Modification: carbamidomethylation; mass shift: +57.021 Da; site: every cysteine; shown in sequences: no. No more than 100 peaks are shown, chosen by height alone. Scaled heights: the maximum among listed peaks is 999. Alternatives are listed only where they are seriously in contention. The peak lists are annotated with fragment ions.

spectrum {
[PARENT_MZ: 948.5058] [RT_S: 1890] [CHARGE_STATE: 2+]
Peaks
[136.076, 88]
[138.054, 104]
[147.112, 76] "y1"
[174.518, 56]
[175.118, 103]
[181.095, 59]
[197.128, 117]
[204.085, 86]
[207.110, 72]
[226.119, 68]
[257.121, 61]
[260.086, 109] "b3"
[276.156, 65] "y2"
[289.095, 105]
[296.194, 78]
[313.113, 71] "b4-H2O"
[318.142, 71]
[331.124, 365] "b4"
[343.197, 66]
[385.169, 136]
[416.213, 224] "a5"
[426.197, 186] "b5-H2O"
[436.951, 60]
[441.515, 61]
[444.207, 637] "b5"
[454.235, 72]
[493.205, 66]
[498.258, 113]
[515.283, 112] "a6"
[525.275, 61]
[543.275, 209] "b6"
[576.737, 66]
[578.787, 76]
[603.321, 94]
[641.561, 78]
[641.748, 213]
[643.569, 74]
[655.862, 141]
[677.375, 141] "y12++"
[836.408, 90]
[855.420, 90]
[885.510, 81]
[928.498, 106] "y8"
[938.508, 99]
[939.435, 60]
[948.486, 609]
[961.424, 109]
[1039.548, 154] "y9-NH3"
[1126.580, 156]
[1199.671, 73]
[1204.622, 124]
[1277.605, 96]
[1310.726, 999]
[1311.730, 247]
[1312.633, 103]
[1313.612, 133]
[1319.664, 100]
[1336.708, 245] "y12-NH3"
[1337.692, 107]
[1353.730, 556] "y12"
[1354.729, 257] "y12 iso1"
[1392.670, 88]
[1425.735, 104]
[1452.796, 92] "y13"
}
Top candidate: SGDALVPTVQGPK(+43.01)DVLEK
Estimated confidence: 40%
Lower-ranked matches: something else, probability 60%

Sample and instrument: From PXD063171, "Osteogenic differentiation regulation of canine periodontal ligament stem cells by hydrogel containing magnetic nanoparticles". The sample derives from Canis lupus lupus. The study tests whether an injectable silk fibroin hydrogel containing magnetic nanohydroxyapatite and/or osteogenic growth peptide promotes osteogenic differentiation of canine periodontal ligament stem cells. Proteomics of cells cultured with the different hydrogel formulations was used to identify the signalling pathways involved. The sample: material: periodontal ligament stem cells. Peptides were produced with trypsin as the protease. Measurements were performed with Q Exactive as the instrument.